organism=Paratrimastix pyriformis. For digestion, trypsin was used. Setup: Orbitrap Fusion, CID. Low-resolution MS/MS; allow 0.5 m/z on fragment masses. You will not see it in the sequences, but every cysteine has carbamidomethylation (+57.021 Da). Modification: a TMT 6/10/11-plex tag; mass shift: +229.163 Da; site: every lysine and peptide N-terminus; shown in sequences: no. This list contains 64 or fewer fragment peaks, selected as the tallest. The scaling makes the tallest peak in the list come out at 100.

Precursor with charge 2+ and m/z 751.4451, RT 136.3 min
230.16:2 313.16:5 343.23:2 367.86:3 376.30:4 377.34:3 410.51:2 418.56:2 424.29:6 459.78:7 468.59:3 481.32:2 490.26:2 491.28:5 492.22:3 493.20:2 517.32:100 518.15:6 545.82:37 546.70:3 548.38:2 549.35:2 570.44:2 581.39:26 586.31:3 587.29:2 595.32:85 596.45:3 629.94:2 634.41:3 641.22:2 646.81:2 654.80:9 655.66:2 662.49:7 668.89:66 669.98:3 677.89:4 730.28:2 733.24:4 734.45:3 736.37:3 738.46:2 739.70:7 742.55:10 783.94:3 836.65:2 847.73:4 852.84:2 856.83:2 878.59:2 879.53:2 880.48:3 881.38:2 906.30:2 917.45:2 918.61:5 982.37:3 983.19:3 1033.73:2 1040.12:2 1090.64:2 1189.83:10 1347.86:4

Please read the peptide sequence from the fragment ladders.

In neutral form, the 2+ precursor at m/z 751.4451 has a mass of 1500.876 Da.

Reading the b ions from the N-terminus, with a proton (1.007) as the start:
b? 847.73: +846.72 = a gap that this step does not resolve
b? 918.61: +70.88 = A
b? 1033.73: +115.12 = D
b? 1090.64: +56.91 = G
b? 1189.83: +99.19 = V
From the last b ion up to MH+ less water: 294.04 = a gap that fits F + F, or F + M(+15.99), or M + Y, or M(+15.99) + M(+15.99) (order open)

Sequence with mass gaps: [gap 846.72]ADGV[gap 294.04].

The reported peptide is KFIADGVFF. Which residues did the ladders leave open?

(+229.16)-K(+229.16)FI accounts for the 846.72 gap (calc. 846.573).
FF accounts for the 294.04 gap (calc. 294.137).
The peptide's calculated mass is 1500.875 Da.

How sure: 99%
Fragment ions: 313.16 y2, 517.32 b5²⁺, 545.82 b6²⁺, 595.32 b7²⁺, 668.89 b8²⁺, 742.55 p-H2O²⁺, 847.73 b3, 918.61 b4, 1033.73 b5, 1090.64 b6, 1189.83 b7